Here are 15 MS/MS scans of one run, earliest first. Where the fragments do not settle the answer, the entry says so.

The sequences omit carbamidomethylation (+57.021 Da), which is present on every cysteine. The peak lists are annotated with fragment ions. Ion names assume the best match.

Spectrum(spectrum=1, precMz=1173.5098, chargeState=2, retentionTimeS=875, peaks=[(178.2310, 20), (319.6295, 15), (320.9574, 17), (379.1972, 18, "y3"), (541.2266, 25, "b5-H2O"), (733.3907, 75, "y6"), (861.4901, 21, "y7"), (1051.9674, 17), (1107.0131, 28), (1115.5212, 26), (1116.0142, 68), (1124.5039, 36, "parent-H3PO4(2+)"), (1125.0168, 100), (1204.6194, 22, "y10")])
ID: EGKEDEAS[Phospho]TDVDEKPKETMK
Match probability: 45%
Competing matches: EGKEDEAST[Phospho]DVDEKPKETMK, probability 15%; other, probability 40%
The peaks do not settle the modification site.

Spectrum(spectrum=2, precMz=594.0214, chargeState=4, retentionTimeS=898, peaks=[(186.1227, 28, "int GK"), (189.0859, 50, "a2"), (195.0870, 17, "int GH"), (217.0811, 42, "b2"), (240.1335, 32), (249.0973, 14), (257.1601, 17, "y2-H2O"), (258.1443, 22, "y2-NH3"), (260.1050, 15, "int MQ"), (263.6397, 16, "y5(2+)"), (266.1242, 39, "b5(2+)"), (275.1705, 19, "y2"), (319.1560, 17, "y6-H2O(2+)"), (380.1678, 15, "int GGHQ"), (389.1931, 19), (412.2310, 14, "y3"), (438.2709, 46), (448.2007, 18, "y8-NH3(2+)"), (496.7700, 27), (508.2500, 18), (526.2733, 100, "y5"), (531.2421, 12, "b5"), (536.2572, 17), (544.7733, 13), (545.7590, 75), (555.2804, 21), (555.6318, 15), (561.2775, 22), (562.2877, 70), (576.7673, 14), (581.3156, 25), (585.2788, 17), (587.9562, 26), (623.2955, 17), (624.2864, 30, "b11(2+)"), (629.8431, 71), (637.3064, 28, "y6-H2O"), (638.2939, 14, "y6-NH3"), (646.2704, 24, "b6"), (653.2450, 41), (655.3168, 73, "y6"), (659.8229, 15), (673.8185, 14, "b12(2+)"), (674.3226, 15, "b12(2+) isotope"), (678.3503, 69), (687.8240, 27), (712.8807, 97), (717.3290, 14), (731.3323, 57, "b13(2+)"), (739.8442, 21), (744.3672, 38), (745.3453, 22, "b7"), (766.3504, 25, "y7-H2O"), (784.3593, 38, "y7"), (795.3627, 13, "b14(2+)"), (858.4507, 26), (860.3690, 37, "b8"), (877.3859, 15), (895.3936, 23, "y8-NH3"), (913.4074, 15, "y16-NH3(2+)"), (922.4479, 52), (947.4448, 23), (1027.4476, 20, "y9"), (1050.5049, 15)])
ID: SEGKEDVDKMQVDQEEGGHQK
Match probability: 99%

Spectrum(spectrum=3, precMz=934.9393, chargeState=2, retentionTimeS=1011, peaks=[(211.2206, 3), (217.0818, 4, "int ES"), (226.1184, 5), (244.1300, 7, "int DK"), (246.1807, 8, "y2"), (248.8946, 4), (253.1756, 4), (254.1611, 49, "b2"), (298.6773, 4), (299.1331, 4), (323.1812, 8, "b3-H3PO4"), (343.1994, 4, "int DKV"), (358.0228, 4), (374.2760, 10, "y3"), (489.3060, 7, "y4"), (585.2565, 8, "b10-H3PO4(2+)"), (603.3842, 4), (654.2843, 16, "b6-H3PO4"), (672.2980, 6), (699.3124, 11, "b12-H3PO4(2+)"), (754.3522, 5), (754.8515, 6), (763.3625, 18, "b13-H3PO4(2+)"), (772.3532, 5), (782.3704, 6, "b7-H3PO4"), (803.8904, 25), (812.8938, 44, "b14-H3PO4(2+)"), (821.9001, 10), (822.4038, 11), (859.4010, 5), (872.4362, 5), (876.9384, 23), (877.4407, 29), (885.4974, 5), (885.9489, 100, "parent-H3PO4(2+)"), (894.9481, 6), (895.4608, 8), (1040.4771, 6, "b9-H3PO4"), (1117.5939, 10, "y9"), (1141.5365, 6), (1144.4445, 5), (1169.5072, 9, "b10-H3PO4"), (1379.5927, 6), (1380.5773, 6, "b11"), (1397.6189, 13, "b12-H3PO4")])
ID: RPS[Phospho]ESDKEEELDKVK
Match probability: 75%
Competing matches: RPSES[Phospho]DKEEELDKVK, probability 25%
The peaks do not settle the modification site.

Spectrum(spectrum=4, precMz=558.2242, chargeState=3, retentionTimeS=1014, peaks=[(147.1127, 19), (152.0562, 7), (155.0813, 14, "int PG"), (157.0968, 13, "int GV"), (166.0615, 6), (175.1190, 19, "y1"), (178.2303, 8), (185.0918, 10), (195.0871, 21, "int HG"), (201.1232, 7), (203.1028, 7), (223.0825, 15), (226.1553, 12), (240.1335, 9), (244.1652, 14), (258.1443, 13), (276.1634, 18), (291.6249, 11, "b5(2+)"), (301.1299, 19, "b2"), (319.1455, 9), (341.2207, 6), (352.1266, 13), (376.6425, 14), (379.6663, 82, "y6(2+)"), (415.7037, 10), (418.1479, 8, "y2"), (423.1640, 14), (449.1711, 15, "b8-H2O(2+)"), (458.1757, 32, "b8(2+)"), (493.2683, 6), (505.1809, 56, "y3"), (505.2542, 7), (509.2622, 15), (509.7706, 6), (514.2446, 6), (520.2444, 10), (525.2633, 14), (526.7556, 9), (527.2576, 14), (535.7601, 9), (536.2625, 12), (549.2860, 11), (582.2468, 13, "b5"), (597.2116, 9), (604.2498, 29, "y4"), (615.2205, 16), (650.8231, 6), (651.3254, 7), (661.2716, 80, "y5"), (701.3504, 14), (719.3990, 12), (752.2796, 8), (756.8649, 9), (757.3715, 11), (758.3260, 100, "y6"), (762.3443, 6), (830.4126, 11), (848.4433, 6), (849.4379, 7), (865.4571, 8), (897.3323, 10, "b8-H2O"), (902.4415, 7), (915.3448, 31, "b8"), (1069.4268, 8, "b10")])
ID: YHGHSMSDPGVSY[Phospho]R
Match probability: 99%

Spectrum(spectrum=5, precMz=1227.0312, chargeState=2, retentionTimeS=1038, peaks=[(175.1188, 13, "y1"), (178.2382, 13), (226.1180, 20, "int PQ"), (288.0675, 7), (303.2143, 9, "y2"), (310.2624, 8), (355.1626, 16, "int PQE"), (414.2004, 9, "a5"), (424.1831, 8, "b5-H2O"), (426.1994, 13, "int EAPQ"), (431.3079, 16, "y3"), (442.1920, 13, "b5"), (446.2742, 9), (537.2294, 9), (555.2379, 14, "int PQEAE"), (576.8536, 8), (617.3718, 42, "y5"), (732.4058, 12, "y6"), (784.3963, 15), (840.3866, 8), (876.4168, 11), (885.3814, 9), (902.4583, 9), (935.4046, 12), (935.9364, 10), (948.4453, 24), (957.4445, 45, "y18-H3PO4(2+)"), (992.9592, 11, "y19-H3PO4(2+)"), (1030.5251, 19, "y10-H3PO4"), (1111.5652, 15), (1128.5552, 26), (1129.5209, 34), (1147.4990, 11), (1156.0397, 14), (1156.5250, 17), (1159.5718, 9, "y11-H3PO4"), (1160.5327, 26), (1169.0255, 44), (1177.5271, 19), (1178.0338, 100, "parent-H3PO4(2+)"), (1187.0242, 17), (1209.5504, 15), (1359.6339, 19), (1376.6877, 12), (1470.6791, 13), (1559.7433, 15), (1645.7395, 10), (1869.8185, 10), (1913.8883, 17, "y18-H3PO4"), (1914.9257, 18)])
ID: GPSEAPQEAEAEEGATS[Phospho]DGEKKR
Match probability: 80%
Competing matches: GPSEAPQEAEAEEGAT[Phospho]SDGEKKR, probability 20%
The peaks do not settle the modification site.

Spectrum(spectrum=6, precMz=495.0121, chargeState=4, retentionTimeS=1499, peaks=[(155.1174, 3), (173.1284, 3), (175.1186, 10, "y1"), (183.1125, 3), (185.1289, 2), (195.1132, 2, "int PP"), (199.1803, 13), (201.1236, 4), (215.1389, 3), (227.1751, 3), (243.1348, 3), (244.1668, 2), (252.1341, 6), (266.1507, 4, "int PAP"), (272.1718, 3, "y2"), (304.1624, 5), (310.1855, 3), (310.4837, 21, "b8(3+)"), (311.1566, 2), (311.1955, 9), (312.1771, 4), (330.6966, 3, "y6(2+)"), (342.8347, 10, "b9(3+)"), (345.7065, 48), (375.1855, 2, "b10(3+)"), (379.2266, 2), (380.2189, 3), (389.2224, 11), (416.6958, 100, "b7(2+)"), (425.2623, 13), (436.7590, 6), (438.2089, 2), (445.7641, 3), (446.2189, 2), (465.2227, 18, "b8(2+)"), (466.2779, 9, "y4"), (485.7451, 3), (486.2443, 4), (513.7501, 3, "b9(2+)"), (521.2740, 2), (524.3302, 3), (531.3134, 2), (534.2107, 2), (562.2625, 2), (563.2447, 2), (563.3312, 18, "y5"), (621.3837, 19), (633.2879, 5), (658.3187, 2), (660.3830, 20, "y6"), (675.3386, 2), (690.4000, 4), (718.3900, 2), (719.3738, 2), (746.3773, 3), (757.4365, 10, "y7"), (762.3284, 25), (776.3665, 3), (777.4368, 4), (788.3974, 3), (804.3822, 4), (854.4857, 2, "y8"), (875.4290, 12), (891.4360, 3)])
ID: RRSPS[Phospho]PAPPPPPPPPPPR
Match probability: 65%
Competing matches: RRS[Phospho]PSPAPPPPPPPPPPR, probability 35%
The peaks do not settle the modification site.

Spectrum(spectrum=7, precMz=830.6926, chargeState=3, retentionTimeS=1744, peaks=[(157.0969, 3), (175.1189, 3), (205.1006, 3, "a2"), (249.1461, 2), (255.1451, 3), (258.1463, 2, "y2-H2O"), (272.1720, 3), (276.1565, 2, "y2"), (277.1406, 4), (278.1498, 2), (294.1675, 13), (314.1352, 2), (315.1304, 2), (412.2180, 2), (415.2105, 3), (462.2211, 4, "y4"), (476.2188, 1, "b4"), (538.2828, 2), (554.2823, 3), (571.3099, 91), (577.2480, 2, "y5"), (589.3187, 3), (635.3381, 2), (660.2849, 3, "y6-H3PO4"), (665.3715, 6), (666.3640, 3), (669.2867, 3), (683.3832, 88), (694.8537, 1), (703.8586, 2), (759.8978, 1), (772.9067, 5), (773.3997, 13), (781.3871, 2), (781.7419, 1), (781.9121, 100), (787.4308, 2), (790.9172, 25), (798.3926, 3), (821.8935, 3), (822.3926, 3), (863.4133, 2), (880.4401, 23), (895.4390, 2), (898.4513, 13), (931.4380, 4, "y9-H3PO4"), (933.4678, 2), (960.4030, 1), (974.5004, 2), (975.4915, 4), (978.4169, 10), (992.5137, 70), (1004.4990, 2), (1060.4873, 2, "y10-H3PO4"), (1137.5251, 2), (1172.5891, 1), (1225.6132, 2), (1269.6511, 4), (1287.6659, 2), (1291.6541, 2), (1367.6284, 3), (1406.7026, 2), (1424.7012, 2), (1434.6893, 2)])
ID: TMKDQALKDDDAETGLT[Phospho]DGEEK
Match probability: 60%
Competing matches: TMKDQALKDDDAET[Phospho]GLTDGEEK, probability 30%
The peaks do not settle the modification site.

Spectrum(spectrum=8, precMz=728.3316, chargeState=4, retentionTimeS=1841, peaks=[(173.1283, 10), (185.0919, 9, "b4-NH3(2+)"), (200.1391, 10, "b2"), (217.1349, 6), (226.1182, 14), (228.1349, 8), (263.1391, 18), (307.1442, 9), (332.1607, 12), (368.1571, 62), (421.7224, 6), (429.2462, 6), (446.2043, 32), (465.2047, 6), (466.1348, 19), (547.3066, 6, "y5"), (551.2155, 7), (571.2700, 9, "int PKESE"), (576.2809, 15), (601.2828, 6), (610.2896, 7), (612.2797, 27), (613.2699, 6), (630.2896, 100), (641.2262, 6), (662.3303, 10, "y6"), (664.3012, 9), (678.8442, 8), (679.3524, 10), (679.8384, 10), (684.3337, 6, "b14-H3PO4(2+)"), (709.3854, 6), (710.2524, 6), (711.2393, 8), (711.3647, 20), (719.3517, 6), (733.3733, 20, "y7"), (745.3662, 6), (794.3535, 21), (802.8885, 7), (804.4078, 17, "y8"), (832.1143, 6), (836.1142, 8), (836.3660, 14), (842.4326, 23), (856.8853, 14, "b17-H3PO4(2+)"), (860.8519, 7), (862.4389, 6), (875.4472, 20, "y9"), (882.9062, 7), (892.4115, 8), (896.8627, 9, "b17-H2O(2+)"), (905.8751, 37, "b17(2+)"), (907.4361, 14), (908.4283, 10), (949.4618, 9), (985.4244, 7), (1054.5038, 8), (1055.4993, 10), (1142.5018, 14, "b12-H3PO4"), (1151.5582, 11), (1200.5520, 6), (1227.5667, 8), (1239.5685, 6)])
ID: KAEGAGTEEEGT[Phospho]PKESEPQAAADATEVK
Match probability: 55%
Competing matches: KAEGAGT[Phospho]EEEGTPKESEPQAAADATEVK, probability 25%; KAEGAGTEEEGTPKES[Phospho]EPQAAADATEVK, probability 5%
The peaks do not settle the modification site.
Another precursor seems to contribute: ESSPFINSTDTEK [z=2] - y7 794.3535, y8 907.4361, y9 1054.5038, y10 1151.5582

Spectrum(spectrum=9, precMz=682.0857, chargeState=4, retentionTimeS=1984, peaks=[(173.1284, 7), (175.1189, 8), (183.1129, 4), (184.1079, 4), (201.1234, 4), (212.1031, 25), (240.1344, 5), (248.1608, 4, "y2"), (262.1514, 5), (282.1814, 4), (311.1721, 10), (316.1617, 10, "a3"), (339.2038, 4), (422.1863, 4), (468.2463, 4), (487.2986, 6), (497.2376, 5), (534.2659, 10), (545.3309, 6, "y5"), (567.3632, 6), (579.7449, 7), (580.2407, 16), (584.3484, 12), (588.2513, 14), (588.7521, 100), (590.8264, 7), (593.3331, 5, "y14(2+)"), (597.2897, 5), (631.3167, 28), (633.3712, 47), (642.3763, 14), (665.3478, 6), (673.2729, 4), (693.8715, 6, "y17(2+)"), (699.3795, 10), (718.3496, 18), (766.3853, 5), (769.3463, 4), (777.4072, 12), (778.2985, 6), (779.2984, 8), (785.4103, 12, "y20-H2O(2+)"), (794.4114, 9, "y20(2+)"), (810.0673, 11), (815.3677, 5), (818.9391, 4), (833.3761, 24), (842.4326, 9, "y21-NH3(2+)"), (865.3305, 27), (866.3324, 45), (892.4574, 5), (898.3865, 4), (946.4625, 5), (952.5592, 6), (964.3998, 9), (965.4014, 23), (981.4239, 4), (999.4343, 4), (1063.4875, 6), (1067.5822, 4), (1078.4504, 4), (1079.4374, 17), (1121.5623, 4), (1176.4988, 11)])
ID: QQSLSKEGS[Phospho]IGGSGGSGGGGGGGLKPSITK
Match probability: 20%
Competing matches: QQSLS[Phospho]KEGSIGGSGGSGGGGGGGLKPSITK, probability 15%; QQS[Phospho]LSKEGSIGGSGGSGGGGGGGLKPSITK, probability 15%; QQSLSKEGSIGGS[Phospho]GGSGGGGGGGLKPSITK, probability 10%; other, probability 40%
The peaks do not settle the modification site.

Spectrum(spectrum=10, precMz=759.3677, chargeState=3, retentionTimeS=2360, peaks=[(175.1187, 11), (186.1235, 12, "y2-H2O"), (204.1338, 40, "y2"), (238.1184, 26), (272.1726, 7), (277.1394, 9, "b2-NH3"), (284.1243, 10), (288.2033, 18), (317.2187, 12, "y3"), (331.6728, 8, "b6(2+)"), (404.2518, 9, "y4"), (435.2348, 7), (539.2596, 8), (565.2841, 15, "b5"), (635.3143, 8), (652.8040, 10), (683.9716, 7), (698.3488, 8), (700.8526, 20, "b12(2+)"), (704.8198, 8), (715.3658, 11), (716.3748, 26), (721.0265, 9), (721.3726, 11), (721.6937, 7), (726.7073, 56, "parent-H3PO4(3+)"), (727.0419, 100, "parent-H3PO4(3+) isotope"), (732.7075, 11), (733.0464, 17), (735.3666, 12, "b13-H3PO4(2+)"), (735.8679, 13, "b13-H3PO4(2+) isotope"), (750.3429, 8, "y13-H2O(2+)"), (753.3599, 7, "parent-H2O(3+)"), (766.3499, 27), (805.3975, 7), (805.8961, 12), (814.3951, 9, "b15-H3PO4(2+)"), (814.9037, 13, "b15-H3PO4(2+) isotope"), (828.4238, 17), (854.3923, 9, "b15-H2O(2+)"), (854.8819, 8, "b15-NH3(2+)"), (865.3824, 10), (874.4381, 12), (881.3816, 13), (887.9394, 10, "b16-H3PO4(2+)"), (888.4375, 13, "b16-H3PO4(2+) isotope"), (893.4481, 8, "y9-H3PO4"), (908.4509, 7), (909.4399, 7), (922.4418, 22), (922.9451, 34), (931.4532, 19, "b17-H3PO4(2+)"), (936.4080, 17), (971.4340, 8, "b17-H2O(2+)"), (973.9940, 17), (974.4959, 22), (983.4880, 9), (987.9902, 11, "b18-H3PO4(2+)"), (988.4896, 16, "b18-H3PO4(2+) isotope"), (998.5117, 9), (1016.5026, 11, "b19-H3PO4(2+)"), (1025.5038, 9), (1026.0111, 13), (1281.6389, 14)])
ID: HRAEAPPLQREDS[Phospho]GTFSLGK
Match probability: 95%

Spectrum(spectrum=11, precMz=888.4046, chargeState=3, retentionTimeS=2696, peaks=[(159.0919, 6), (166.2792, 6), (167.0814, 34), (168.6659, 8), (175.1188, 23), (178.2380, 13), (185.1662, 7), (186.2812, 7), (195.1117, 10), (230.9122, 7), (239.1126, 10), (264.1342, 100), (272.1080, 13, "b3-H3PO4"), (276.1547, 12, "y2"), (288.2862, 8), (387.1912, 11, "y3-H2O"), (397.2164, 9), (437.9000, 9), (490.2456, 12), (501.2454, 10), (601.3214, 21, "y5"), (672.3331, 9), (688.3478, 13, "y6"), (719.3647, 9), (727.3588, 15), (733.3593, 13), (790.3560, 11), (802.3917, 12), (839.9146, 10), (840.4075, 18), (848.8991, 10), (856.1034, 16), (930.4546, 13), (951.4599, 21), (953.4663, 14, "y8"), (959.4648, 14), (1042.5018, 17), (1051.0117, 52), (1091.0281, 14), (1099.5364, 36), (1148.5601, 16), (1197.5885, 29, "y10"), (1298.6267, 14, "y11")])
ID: MAS[Phospho]PPPSGPPSAAHTPFHQSPVEEK
Match probability: 70%
Competing matches: MASPPPSGPPS[Phospho]AAHTPFHQSPVEEK, probability 10%; MASPPPS[Phospho]GPPSAAHTPFHQSPVEEK, probability 5%; other, probability 15%
The peaks do not settle the modification site.

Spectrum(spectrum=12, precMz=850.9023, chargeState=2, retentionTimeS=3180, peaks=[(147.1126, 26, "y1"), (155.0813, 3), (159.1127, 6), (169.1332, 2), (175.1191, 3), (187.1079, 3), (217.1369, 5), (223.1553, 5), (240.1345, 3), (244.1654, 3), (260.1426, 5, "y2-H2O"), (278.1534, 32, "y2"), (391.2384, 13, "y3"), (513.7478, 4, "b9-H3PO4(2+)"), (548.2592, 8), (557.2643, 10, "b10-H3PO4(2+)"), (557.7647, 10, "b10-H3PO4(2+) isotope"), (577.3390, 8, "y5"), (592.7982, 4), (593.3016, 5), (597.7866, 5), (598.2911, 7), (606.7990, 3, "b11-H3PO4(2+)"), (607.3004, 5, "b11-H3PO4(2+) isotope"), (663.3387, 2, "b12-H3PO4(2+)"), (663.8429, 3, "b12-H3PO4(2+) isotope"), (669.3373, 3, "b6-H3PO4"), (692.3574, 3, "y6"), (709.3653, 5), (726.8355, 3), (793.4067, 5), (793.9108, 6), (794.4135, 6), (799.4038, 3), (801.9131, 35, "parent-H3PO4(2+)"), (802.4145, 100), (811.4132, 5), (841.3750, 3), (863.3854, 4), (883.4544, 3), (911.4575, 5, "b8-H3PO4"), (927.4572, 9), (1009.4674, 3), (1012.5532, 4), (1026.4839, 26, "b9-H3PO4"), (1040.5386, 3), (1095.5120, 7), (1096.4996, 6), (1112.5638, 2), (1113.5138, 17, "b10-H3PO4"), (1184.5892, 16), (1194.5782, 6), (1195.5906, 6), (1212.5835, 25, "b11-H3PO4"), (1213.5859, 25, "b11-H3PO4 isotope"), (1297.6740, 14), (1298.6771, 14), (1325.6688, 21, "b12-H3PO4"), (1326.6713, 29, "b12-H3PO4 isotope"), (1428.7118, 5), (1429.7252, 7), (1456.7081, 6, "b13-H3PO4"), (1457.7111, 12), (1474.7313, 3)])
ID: S[Phospho]VSQERLEDSVLMK
Match probability: 60%
Competing matches: SVS[Phospho]QERLEDSVLMK, probability 40%
The peaks do not settle the modification site.

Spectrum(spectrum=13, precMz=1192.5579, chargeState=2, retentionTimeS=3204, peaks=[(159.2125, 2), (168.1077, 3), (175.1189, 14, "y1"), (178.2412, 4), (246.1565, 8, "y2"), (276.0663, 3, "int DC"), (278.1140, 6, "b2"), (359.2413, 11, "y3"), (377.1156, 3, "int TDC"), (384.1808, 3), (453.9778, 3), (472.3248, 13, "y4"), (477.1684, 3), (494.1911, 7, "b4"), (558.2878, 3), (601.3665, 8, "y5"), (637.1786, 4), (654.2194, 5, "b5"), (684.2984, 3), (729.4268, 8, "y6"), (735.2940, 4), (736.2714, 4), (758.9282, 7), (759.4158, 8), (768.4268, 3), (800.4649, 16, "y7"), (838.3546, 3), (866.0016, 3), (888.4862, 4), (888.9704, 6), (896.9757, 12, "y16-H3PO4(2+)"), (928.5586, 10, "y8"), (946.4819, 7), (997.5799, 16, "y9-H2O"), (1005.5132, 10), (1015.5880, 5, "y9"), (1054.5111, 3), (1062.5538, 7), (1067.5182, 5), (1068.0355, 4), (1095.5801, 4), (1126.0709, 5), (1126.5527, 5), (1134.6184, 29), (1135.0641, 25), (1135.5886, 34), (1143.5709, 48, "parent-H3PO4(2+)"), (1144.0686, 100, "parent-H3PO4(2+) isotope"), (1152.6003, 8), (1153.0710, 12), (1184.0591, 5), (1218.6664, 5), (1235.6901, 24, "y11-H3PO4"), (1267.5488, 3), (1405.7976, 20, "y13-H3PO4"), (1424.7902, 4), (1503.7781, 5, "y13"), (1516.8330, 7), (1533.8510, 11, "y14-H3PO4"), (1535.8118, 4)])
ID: YNTDCVQGLT[Phospho]HSKAQEILAR
Match probability: 75%
Competing matches: YNTDCVQGLTHS[Phospho]KAQEILAR, probability 25%
The peaks do not settle the modification site.

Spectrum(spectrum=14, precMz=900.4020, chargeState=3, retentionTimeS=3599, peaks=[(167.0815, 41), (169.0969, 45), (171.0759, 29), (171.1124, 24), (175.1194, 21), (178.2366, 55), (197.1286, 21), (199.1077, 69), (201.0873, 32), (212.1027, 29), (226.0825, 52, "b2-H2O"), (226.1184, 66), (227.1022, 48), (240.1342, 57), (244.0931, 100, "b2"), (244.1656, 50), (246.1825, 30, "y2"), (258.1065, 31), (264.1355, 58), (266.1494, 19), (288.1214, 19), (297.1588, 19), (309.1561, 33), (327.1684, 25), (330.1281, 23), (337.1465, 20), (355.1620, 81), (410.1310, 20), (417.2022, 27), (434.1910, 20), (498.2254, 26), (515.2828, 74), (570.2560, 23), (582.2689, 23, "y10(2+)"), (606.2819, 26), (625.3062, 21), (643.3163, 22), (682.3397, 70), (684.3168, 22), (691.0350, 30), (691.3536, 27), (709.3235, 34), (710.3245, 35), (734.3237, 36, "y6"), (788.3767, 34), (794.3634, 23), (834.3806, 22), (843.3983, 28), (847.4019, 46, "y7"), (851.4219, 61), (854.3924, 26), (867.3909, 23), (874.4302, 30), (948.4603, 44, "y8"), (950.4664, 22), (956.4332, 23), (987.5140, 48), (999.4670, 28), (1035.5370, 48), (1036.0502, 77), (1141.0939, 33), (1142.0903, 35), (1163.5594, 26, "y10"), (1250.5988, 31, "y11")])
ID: ENIPT[Phospho]PALESTESSNTTIEDEDVK
Match probability: 55%
Competing matches: ENIPTPALESTES[Phospho]SNTTIEDEDVK, probability 15%; ENIPTPALES[Phospho]TESSNTTIEDEDVK, probability 5%; ENIPTPALEST[Phospho]ESSNTTIEDEDVK, probability 5%; other, probability 20%
The peaks do not settle the modification site.

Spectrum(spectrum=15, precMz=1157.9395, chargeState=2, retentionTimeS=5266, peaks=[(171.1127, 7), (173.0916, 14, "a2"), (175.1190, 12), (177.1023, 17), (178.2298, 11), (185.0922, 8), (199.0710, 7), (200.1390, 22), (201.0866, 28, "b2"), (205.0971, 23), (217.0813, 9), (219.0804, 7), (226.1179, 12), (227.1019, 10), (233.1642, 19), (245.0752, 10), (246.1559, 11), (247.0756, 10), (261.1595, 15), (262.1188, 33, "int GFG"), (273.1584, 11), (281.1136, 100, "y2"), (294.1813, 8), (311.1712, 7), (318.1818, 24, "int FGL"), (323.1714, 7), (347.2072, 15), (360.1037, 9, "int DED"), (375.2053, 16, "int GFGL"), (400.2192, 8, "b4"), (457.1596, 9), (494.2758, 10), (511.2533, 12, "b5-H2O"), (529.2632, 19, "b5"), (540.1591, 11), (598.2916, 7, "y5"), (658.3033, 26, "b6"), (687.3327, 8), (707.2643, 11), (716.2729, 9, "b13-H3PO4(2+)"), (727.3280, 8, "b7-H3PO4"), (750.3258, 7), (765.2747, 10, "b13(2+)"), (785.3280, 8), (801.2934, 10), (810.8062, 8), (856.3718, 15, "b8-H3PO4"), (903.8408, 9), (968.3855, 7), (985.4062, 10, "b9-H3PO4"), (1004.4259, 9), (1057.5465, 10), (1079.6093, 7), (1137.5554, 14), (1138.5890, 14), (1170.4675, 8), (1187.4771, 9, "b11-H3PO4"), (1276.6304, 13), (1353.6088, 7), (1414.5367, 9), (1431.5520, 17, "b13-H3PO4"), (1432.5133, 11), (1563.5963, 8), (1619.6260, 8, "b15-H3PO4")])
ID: AEAKEES[Phospho]EESDEDMGFGLFD
Match probability: 85%
Competing matches: AEAKEESEES[Phospho]DEDMGFGLFD, probability 10%
The peaks do not settle the modification site.

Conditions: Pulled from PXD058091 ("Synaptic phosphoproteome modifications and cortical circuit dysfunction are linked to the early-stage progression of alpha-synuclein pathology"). The sample comes from Mus musculus. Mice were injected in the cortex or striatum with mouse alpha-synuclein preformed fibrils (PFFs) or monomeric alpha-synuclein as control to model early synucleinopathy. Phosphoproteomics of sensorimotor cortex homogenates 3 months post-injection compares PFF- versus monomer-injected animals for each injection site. Sample conditions: strain: C57; material: sensorimotor cortex homogenate; treatment: monomeric alpha-synuclein (control); time: 3 months post-injection; extract: phosphopeptide enrichment (PolyMAC). Proteolysis was carried out with trypsin. Instrument = Orbitrap Fusion Lumos; fragmentation = HCD.